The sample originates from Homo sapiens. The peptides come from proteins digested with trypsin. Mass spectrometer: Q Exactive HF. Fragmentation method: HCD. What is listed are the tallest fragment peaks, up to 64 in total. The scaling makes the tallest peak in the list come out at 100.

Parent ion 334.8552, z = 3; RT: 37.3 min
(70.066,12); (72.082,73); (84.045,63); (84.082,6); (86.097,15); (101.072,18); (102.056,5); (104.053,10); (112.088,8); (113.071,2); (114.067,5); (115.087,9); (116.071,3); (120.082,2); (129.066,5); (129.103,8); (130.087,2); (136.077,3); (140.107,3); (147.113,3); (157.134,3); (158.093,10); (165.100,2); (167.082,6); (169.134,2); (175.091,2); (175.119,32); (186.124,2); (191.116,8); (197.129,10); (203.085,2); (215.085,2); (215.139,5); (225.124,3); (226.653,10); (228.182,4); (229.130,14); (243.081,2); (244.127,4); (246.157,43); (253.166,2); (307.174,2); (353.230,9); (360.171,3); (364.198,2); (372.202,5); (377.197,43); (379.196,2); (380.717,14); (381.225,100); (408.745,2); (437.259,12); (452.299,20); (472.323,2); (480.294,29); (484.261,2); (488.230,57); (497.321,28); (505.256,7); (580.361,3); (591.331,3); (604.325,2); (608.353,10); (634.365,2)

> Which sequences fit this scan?
ELRVQMAR (prob. 0.99)

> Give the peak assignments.
381.23	b(3)-H2O
72.08	imm. V
84.05	imm. E-H2O
488.23	y(4)-NH3
377.20	y(3)
246.16	y(2)
175.12	y(1)
480.29	b(4)-H2O
497.32	internal LRVQ
101.07	imm. Q
86.10	imm. L/I
380.72	y(6)²⁺
229.13	y(2)-NH3
437.26	y(7)²⁺
608.35	b(5)-H2O
104.05	imm. M
158.09	y(1)-NH3
191.12	b(3)-H2O²⁺
112.09	imm. R-NH3
505.26	y(4)
102.06	a(1)
372.20	y(6)-NH3²⁺
215.14	a(2)
225.12	b(2)-H2O
360.17	y(3)-NH3
203.09	internal MA
175.09	internal MA-CO
604.33	y(5)

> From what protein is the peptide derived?
Serine/arginine-rich splicing factor 2 (SRSF2, Q01130), residues 84 to 91.

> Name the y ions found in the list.
y1, y2, y3, y4, y5, y6 and y7.